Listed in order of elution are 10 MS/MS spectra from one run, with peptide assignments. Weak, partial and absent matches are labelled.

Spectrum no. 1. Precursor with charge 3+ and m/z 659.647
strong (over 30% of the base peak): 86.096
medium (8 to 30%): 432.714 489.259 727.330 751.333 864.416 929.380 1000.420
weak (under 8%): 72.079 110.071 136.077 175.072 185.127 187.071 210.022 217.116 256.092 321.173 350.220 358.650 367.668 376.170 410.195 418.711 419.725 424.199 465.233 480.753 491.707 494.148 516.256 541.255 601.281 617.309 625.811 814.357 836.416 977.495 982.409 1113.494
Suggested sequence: LVHDN(deam)GNIIADSGEGYSSK
ID confidence: moderate
Competing matches: LVHDNGN(deam)IIADSGEGYSSK (very low)
The peaks do not settle the modification site.
Assignments under the best match:
321.173  y3+
541.255  y5+
727.330  y7+
814.357  y8+
929.380  y9+
1000.420  y10+
1113.494  y11+
350.220  b3+
751.333  b7+
376.170  b7++
864.416  b8+
432.714  b8++
977.495  b9+
489.259  b9++
625.811  b12++
217.116  y2-NH3+
982.409  y10-H2O+
491.707  y10-H2O++
424.199  b8-NH3++
516.256  b10-NH3++
836.416  a8+
175.072  internal-SS
185.127  internal-IA
187.071  internal-AD
72.079  immonium V
86.096  immonium L/I
110.071  immonium H
136.077  immonium Y

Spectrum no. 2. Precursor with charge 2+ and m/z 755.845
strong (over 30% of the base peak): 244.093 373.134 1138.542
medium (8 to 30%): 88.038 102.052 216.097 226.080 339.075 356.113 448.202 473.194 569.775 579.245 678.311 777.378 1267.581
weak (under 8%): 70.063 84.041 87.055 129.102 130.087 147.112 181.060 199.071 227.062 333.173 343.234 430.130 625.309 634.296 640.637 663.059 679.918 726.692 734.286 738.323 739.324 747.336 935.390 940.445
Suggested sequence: NEEPTYVVMN(deam)GEK
ID confidence: very high
Backbone bonds with an ion: 9 of 12
Assignments:
147.112  y1+
333.173  y3+
448.202  y4+
579.245  y5+
678.311  y6+
777.378  y7+
940.445  y8+
1138.542  y10+
569.775  y10++
1267.581  y11+
634.296  y11++
244.093  b2+
373.134  b3+
129.102  y1-H2O+
130.087  y1-NH3+
226.080  b2-H2O+
227.062  b2-NH3+
356.113  b3-NH3+
87.055  a1+
216.097  a2+
70.063  immonium P

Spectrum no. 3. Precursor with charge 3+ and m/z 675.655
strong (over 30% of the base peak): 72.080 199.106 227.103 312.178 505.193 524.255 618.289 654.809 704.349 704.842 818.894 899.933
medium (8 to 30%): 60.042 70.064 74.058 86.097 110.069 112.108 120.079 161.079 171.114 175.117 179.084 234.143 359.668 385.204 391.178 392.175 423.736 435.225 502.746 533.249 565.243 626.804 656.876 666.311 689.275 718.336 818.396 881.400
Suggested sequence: (+26)-EAYDLVGIQYEGHPDHR
ID confidence: high
Backbone bonds with an ion: 9 of 16
Assignments:
175.117  y1+
312.178  y2+
524.255  y4+
718.336  y6+
359.668  y6++
654.809  y11++
704.349  y12++
818.396  y14++
899.933  y15++
227.103  b2+
505.193  b4+
199.106  a2+
171.114  internal-GI
70.064  immonium P
72.080  immonium V
86.097  immonium L/I
110.069  immonium H
818.894  y14++ 13C

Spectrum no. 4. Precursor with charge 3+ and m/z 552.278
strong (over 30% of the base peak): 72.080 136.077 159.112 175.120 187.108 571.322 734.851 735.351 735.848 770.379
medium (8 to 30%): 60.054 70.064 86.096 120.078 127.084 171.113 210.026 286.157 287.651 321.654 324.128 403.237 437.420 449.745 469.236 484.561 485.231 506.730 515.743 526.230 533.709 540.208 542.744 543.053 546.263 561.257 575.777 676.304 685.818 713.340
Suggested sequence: no reliable match

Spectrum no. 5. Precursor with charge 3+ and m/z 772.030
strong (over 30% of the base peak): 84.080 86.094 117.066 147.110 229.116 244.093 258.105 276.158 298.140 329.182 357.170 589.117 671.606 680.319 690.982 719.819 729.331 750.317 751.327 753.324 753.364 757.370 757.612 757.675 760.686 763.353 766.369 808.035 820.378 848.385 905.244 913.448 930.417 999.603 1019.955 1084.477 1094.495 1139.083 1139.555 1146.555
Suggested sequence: no confident match

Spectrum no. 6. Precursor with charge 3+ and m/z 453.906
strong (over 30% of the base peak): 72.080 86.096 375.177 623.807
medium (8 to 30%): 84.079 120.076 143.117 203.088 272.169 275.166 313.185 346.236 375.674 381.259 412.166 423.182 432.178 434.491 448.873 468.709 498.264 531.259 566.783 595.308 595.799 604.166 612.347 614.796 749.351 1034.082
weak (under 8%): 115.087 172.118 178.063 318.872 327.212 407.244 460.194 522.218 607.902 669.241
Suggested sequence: LGGVVWDLPEPR, carrying a sodium ion in place of a proton (+21.982 Da) at an undetermined site
ID confidence: high
Assignments:
272.169  y2+
498.264  y4+
566.783  y9++
595.308  y10++
623.807  y11++
612.347  b6+
749.351  b7+
614.796  y11-H2O++
143.117  a2+
313.185  internal-GGVV
72.080  immonium V
86.096  immonium L/I

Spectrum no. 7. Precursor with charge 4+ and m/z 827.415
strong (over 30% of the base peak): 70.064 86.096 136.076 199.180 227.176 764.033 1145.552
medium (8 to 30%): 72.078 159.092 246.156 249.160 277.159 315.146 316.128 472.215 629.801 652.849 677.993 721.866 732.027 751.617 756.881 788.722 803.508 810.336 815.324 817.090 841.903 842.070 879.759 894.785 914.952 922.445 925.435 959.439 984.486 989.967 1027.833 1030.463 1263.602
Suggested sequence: LIEWQIYAPTLESDLALANIAQDEFGHAR and a sodium ion in place of a proton (+21.982 Da), position not fixed by the fragments
ID confidence: low
Assignments:
246.156  y2+
959.439  y8+
1030.463  y9+
756.881  y14++
925.435  y17++
989.967  y18++
1145.552  y21++
764.033  y21+++
842.070  y23+++
879.759  y24+++
922.445  y25+++
984.486  y26+++
227.176  b2+
199.180  a2+
315.146  internal-WQ
316.128  internal-EW
70.064  immonium P
86.096  immonium L/I
136.076  immonium Y
159.092  immonium W

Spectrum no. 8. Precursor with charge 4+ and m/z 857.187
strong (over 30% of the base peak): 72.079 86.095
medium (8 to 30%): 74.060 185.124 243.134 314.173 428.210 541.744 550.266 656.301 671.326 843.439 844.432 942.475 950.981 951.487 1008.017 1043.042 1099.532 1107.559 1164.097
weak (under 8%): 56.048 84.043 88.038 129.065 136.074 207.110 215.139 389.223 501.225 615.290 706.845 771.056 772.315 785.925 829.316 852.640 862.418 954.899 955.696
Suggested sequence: LEEEK(carb)AEQVIEALNTDLADAYVLYHQLHK
ID confidence: very low
Assignments:
74.060  y1++
785.925  y13++
843.439  y14++
950.981  y16++
1043.042  y18++
1107.559  y19++
1164.097  y20++
243.134  b2+
501.225  b4+
1099.532  b9+
550.266  b9++
671.326  b11++
706.845  b12++
942.475  y16-NH3++
541.744  b9-NH3++
862.418  b15-NH3++
215.139  a2+
314.173  internal-IEA
72.079  immonium V
84.043  immonium E-H2O
86.095  immonium L/I
136.074  immonium Y

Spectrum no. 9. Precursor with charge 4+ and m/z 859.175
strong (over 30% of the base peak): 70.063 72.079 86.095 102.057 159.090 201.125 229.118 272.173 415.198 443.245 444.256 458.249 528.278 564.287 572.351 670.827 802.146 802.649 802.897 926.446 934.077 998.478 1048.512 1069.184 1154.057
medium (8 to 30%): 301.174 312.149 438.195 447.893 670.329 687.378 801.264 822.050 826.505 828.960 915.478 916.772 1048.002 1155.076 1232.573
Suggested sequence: VEWLETVIPYLESLGLDVPDPDEVDKPTAR plus a calcium ion in place of two protons (+37.947 Da), site not determined
ID confidence: low
Assignments:
444.256  y4+
572.351  y5+
687.378  y6+
915.478  y8+
458.249  y8++
564.287  y10++
670.329  y12++
1232.573  y22++
822.050  y22+++
926.446  y25+++
1069.184  y28+++
802.146  y28++++
229.118  b2+
415.198  b3+
528.278  b4+
201.125  a2+
70.063  immonium P
72.079  immonium V
86.095  immonium L/I
159.090  immonium W
670.827  y12++ 13C

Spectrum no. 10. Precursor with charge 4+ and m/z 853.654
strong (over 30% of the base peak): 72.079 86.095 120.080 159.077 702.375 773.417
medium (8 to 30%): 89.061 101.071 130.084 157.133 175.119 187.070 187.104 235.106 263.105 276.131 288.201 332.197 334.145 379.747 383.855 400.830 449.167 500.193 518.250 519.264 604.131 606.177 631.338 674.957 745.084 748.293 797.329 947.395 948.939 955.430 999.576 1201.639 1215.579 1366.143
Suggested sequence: DAFDAYADIFATDVAEMQDVSDLLAAIDDLR with a sodium ion in place of a proton (+21.982 Da); the site is not settled
ID confidence: low
Assignments:
175.119  y1+
288.201  y2+
518.250  y4+
631.338  y5+
702.375  y6+
773.417  y7+
999.576  y9+
1201.639  y11+
948.939  y17++
1215.579  y22++
187.070  b2+
334.145  b3+
449.167  b4+
159.077  a2+
235.106  internal-AY
332.197  internal-IFA
72.079  immonium V
86.095  immonium L/I
101.071  immonium Q
120.080  immonium F

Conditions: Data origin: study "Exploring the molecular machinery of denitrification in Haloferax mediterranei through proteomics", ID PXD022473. organism=Haloferax mediterranei ATCC 33500. Membrane pellet solubilised with Triton X-100, enriched by DEAE-Sepharose then Q-Sepharose; TCA precipitation, reduction, alkylation, trypsin in-solution digestion, C18 desalting; Agilent 1290 LC with AdvanceBio peptide mapping column, 6550 QTOF, positive ESI, Auto MS/MS top 20. The protease used was trypsin. Fragmentation used: CID.